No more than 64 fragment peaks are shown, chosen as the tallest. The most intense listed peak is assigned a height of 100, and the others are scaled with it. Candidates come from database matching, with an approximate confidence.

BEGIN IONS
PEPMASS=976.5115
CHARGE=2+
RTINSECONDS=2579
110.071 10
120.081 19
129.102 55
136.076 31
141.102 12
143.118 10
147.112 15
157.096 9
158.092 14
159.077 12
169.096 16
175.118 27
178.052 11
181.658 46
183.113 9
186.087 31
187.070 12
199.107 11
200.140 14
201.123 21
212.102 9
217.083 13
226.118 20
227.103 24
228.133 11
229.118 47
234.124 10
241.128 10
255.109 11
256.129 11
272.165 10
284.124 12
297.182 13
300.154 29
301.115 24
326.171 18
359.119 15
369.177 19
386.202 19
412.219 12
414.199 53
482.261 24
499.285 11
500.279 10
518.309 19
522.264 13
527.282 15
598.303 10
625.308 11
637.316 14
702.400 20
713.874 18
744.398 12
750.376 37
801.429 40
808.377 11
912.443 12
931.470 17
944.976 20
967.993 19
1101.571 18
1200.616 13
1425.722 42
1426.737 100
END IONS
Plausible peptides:
1. LDANIPEVAVEGPEGKWK, probable, 90%
Modifications: none
Elemental formula: C88H138N22O28
Monoisotopic mass: 1951.0051 Da
Bond coverage: 8 of 17
Source protein: AHNAK nucleoprotein (Ahnak, E9Q616)
Neutral mass: 1951.008 Da
Interpreted peaks: [(147.112, "y1"), (518.309, "y4"), (744.398, "y6"), (801.429, "y7"), (1425.722, "y13"), (229.118, "b2"), (300.154, "b3"), (414.199, "b4"), (527.282, "b5"), (129.102, "y1-H2O"), (912.443, "y8-H2O"), (201.123, "a2"), (272.165, "a3"), (386.202, "a4"), (499.285, "a5"), (967.993, "precursor-NH3 2+"), (284.124, "int EGP"), (301.115, "int DAN"), (326.171, "int PEV"), (412.219, "int PEGK")]

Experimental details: In terms of species, the sample is from Mus musculus. The digestion used trypsin. Acquisition: HCD on Orbitrap Eclipse.